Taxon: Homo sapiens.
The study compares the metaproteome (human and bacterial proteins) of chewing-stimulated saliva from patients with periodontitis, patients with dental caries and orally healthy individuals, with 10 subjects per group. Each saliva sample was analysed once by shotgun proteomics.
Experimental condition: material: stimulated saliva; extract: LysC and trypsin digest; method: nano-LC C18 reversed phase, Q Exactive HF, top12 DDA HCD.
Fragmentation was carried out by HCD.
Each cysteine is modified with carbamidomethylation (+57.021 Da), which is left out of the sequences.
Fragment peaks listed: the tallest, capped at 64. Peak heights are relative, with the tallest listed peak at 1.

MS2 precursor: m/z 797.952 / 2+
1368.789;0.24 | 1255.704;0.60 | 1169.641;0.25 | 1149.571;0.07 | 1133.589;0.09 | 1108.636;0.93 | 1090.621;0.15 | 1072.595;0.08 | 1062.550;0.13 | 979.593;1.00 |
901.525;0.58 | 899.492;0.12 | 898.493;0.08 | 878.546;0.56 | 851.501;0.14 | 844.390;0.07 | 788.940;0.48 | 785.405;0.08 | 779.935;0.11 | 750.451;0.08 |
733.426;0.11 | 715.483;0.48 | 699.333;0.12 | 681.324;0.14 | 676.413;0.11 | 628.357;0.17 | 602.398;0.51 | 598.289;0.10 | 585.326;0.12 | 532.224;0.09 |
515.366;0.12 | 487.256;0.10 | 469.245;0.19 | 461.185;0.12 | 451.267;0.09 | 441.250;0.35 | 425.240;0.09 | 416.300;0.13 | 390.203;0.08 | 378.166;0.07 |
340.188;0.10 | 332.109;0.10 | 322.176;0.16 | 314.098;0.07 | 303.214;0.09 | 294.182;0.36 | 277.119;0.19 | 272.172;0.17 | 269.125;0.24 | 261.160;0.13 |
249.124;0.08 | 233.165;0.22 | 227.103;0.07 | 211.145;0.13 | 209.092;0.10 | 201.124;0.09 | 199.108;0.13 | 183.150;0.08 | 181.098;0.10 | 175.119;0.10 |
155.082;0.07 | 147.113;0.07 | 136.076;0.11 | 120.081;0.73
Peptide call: EPLFETYLSVLRK
Confidence: strong
Lower-ranked matches: -
Chemical formula: C75H119N17O21
Calculated mass: 1593.8766 Da
Explained intensity: 67%
Residues the ladder does not order: none
Annotated peaks:
120.081,imm(F)
136.076,imm(Y)
147.113,y1
183.150,internal PL-CO
199.108,a2
201.124,internal LS
209.092,b2-H2O
211.145,internal PL
227.103,b2
233.165,internal LF-CO
249.124,internal FE-CO
261.160,internal LF
277.119,internal FE
303.214,y2
322.176,b3-H2O
340.188,b3
378.166,internal FET
390.203,internal LFE
416.300,y3
469.245,b4-H2O
487.256,b4
515.366,y4
598.289,b5-H2O
602.398,y5
628.357,y10^2
699.333,b6-H2O
715.483,y6
733.426,y12^2
788.940,precursor-H2O^2
878.546,y7
979.593,y8
1090.621,y9-H2O
1108.636,y9
1255.704,y10
1368.789,y11